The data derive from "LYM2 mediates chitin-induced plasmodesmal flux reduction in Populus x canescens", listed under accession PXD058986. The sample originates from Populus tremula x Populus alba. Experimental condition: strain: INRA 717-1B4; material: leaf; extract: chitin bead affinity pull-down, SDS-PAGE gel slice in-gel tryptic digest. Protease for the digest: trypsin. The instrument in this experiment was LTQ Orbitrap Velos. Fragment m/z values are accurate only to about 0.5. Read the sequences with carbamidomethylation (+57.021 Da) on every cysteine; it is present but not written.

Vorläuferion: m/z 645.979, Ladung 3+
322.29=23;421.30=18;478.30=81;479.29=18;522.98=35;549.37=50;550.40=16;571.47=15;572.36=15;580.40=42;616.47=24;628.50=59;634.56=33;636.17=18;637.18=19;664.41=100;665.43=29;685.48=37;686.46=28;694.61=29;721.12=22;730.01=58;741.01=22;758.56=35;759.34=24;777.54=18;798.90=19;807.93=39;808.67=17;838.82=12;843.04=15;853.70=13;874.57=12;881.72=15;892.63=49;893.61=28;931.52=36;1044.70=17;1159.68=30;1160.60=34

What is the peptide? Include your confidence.
1) IVDQCSNGGLDLDAGVFR	0.99

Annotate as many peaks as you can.
664.41 (y6); 478.30 (y4); 730.01 (b14^2); 549.37 (y5); 892.63 (y8); 580.40 (b11^2); 807.93 (b16^2); 685.48 (b13-H2O^2 or b6-H2O); 931.52 (b9); 522.98 (b10^2); 758.56 (b15^2); 1159.68 (b11); 665.43 (y6 13C); 694.61 (b13^2); 893.61 (y8 13C); 616.47 (b5); 322.29 (y2); 741.01 (y14^2); 721.12 (b14-H2O^2); 637.18 (b12^2); 798.90 (b16-H2O^2); 777.54 (y7); 479.29 (y4 13C); 421.30 (y3); 1044.70 (b10); 550.40 (y5 13C); 571.47 (b11-H2O^2); 881.72 (b17^2); 853.70 (y16-H2O^2); 874.57 (b8 or y8-H2O)

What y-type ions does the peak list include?
y2, y3, y4, y5, y6, y7, y8 and y14.

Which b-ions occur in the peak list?
b5, b9, b10, b11, b12, b13, b14, b15, b16 and b17.